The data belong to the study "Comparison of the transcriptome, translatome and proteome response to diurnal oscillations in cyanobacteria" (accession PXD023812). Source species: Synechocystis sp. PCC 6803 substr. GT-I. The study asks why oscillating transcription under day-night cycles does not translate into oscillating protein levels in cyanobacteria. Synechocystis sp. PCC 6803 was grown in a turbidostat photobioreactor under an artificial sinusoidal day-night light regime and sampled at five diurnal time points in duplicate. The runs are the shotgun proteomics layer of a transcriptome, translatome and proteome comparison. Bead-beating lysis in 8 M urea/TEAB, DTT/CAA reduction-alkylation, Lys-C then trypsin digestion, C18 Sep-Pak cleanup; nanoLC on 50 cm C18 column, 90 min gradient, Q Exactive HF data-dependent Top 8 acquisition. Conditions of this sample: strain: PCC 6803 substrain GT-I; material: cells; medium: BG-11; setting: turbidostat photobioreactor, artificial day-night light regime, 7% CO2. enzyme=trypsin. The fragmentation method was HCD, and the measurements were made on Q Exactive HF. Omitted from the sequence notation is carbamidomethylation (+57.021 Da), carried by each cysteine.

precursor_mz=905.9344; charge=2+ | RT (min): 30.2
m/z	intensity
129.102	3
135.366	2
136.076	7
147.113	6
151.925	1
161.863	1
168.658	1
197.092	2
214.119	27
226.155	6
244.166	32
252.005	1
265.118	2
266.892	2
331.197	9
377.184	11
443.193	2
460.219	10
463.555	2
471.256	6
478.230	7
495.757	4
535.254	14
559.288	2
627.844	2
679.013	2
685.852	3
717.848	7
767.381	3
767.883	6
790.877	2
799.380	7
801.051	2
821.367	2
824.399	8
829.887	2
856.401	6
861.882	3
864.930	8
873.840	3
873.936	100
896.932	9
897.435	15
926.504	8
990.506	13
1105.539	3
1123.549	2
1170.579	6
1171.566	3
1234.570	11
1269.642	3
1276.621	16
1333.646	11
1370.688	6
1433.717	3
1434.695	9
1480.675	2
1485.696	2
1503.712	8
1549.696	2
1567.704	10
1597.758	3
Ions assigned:
m/z 873.936: precursor-CH4SO 2+
m/z 244.166: y2
m/z 214.119: b2
m/z 1276.621: b11
m/z 897.435: precursor-H2O 2+ 13C
m/z 535.254: y5
m/z 990.506: y9
m/z 377.184: b3
m/z 1333.646: b12
m/z 1234.570: y11
m/z 460.219: b4-H2O
m/z 1567.704: b14
m/z 331.197: y3
m/z 1434.695: y13
m/z 896.932: precursor-H2O 2+
m/z 926.504: y9-CH4SO
m/z 824.399: y15-CH4SO 2+
m/z 1503.712: b14-CH4SO
m/z 799.380: y14 2+
m/z 478.230: b4
m/z 717.848: y13 2+
m/z 136.076: imm(Y)
m/z 856.401: y15 2+
m/z 147.113: y1
m/z 1370.688: y13-CH4SO
m/z 1170.579: y11-CH4SO
m/z 471.256: y5-CH4SO
m/z 767.883: y14-CH4SO 2+ 13C
m/z 226.155: y2-H2O
m/z 495.757: y9 2+
m/z 129.102: y1-H2O
m/z 1105.539: y10
m/z 1269.642: y12-CH4SO
m/z 767.381: y14-CH4SO 2+
m/z 1597.758: y14
m/z 685.852: y13-CH4SO 2+
m/z 1480.675: b13
m/z 1549.696: b14-H2O
m/z 559.288: b5-H2O
m/z 821.367: b7
m/z 197.092: b2-NH3
m/z 265.118: YT internal
Sequence: VNYTVEDIRADGM(ox)SPK 99%
Modifications: oxidation on M13
Chemical formula: C76H123N21O28S
Calculated mass: 1809.8567 Da
Share of listed intensity explained: 90%
Bond coverage: 12 of 15
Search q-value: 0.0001
From protein: DNA-directed RNA polymerase subunit alpha (rpoA, P73297)
Protein positions: 176-191
Neutral mass: 1809.854 Da
Order taken from the database: I8-D11